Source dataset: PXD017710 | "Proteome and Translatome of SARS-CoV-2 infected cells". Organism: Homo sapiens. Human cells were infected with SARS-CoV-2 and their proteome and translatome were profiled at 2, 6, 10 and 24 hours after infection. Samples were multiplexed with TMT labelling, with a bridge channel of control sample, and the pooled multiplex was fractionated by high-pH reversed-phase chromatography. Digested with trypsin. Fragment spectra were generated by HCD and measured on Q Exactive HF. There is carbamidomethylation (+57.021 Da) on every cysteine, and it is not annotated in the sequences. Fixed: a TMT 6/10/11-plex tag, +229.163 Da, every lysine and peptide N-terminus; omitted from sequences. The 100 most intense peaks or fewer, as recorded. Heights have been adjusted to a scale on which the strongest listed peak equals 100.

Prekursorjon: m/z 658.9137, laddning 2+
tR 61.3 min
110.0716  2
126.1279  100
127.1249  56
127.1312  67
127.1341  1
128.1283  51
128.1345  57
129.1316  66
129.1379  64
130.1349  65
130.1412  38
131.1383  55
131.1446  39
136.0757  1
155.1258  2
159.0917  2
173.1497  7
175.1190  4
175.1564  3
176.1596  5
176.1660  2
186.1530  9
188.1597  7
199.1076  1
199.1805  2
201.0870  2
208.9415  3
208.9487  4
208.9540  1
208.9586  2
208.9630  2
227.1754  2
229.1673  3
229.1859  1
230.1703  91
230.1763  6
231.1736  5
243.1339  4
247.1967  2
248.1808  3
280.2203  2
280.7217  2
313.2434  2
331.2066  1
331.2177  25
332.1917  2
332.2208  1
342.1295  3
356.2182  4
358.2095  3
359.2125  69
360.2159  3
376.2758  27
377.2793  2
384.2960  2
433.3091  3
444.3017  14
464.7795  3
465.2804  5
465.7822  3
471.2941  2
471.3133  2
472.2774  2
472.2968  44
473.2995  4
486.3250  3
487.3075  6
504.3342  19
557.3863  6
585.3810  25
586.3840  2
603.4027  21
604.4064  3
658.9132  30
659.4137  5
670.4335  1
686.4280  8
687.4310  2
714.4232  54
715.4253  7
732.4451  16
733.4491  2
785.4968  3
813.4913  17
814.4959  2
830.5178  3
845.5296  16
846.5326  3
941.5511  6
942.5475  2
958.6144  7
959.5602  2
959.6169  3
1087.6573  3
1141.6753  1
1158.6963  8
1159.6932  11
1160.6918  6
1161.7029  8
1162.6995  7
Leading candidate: EIIEVQK - 99%
Formula: C54[13C]8H107N11[15N]2O17
Precursor error: +0.9 ppm
Intensity explained: 89%
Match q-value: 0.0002
From protein: DCC-interacting protein 13-beta (APPL2, Q8NEU8)
Location: 614-620
Precursor neutral mass: 1315.813 Da
Peak annotations: 126.1279 -> tag reporter, 127.1249 -> tag reporter, 127.1312 -> tag reporter, 127.1341 -> tag reporter, 128.1283 -> tag reporter, 128.1345 -> tag reporter, 129.1316 -> tag reporter, 129.1379 -> tag reporter, 130.1349 -> tag reporter, 130.1412 -> tag reporter, 131.1383 -> tag reporter, 131.1446 -> tag reporter, 199.1805 -> internal II-CO, 227.1754 -> internal II, 230.1703 -> whole tag, 231.1736 -> whole tag M+1, 243.1339 -> internal IE, 331.2177 -> a1, 332.2208 -> a1 M+1, 356.2182 -> internal IIE, 358.2095 -> y4-NH3^2, 359.2125 -> b1, 360.2159 -> b1 M+1, 376.2758 -> y1, 377.2793 -> y1 M+1, 444.3017 -> a2, 471.2941 -> y6-NH3^2, 472.2968 -> b2, 473.2995 -> b2 M+1, 486.3250 -> y2-H2O, 487.3075 -> y2-NH3, 504.3342 -> y2, 557.3863 -> a3, 585.3810 -> b3, 586.3840 -> b3 M+1, 603.4027 -> y3, 604.4064 -> y3 M+1, 658.9132 -> precursor^2, 659.4137 -> precursor^2 M+1, 686.4280 -> a4, 687.4310 -> a4 M+1, 714.4232 -> b4, 715.4253 -> b4 M+1, 732.4451 -> y4, 733.4491 -> y4 M+1, 785.4968 -> a5, 813.4913 -> b5, 814.4959 -> b5 M+1, 845.5296 -> y5, 846.5326 -> y5 M+1, 941.5511 -> b6, 942.5475 -> b6 M+1, 958.6144 -> y6, 959.6169 -> y6 M+1